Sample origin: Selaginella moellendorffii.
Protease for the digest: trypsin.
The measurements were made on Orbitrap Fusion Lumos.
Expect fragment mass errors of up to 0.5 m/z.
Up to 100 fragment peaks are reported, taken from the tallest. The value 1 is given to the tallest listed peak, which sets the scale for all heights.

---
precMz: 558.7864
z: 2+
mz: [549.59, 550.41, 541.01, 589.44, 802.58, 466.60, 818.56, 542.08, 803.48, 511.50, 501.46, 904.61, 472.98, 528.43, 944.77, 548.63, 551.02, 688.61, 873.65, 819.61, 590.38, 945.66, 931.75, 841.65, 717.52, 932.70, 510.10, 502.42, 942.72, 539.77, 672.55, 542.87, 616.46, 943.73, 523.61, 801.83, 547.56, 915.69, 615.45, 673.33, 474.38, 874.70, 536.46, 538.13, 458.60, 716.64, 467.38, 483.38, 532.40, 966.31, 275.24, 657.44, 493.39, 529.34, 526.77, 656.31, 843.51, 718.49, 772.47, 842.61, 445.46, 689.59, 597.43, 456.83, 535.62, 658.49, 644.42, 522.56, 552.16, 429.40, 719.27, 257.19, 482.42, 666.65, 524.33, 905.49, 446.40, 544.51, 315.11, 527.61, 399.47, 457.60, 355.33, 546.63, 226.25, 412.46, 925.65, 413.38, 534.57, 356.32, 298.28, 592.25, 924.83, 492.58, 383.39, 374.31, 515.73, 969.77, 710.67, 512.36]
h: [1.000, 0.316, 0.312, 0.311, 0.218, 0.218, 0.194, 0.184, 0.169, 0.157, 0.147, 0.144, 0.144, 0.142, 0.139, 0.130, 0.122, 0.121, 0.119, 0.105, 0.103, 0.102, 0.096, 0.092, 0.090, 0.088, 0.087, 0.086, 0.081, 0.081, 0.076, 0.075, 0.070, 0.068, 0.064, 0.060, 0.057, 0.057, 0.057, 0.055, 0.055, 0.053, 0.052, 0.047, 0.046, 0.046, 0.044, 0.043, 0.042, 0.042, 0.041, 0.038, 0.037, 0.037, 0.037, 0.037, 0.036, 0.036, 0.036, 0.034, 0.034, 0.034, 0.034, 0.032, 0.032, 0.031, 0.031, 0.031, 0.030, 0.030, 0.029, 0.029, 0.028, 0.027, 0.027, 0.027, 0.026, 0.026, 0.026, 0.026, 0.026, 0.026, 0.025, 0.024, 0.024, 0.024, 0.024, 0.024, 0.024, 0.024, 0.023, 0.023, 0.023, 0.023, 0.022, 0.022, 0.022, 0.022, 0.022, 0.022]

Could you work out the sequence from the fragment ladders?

The neutral mass is 1115.558 Da for the 2+ precursor at m/z 558.7864.

Beginning at water plus a proton (19.018), read the y ions from the C-terminus:
y? 474.38: +455.36 = an unassigned stretch
y? 589.44: +115.06 = D
y? 688.61: +99.17 = V
y? 802.58: +113.97 = N
y? 873.65: +71.07 = A
y? 944.77: +71.12 = A
Step from the last y ion to MH+: 171.80 = a mass that would fit A + T, or D + G

b-ion series, N-terminus onward, starting at 1.007 (a proton):
b? 429.40: +428.39 = an unassigned stretch
b? 528.43: +99.03 = V
b? 772.47: +244.04 = a mass that would fit D + E, or F + P, or L/I + M, or M(+15.99) + P
b? 843.51: +71.04 = A
b? 942.72: +99.21 = V
MH+ less water exceeds the last b ion by 155.83, corresponding to R

The complement of y 474.38 lies 129.28 from b 772.47: E

Putting the steps together: <gap 171.80>AANVDEAVR. This is not a full sequence.

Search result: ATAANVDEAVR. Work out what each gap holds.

- AT: calculated 172.085, observed 171.80
Whole peptide: calculated 1115.557 Da, measured 1115.558.

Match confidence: confident, 99%
Peak labels: p-H2O 2+ 549.59; y5 589.44; y7 802.58; b6-NH3 511.50; y9 2+ 472.98; b6 528.43; y9 944.77; y6 688.61; y8 873.65; y5 isotope 590.38; y9 isotope 945.66; b10 942.72; y4 474.38; y8 isotope 874.70; b6 isotope 529.34; b9 843.51; b8 772.47; y6 isotope 689.59; b5 429.40; b3-H2O 226.25; b10-NH3 925.65; b6-NH3 isotope 512.36